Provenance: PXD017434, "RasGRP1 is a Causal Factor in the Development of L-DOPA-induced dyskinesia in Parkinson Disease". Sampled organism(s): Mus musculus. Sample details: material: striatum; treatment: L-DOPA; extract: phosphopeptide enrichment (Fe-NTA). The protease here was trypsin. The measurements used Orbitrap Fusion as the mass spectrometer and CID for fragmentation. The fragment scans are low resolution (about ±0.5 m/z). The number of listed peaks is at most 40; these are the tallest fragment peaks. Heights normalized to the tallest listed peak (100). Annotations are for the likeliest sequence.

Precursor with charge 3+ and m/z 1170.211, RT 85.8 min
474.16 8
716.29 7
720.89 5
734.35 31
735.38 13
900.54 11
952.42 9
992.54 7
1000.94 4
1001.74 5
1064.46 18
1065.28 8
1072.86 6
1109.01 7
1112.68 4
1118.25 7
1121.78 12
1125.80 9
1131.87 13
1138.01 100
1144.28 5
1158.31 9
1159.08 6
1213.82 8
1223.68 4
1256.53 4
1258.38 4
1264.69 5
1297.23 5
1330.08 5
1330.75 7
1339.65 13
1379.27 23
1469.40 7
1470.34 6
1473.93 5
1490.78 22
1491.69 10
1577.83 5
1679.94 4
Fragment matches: 734.35 -> y(8); 1064.46 -> y(12); 1264.69 -> y(14); 1490.78 -> y(16); 1577.83 -> y(17); 1256.53 -> y(26)^2; 1339.65 -> y(27)^2; 474.16 -> b(2); 720.89 -> b(8)^2; 716.29 -> y(8)-18; 1469.40 -> y(28)-98^2; 900.54 -> b(4)-98; 1379.27 -> b(22)-18^2; 1213.82 -> b(7)-98 or b(18)-18^2; 1138.01 -> parent-98^3; 735.38 -> y(8) 13C; 1065.28 -> y(12) 13C; 1491.69 -> y(16) 13C
First choice: [TMT6plex]-EDK[TMT6plex]S[Phospho]PSEESTTTTSPESISGSVPSSGSSGR - 60%; else [TMT6plex]-EDK[TMT6plex]SPSEESTTTTS[Phospho]PESISGSVPSSGSSGR - 10%; else [TMT6plex]-EDK[TMT6plex]SPS[Phospho]EESTTTTSPESISGSVPSSGSSGR - 10%
Neutral mass: 3507.611 Da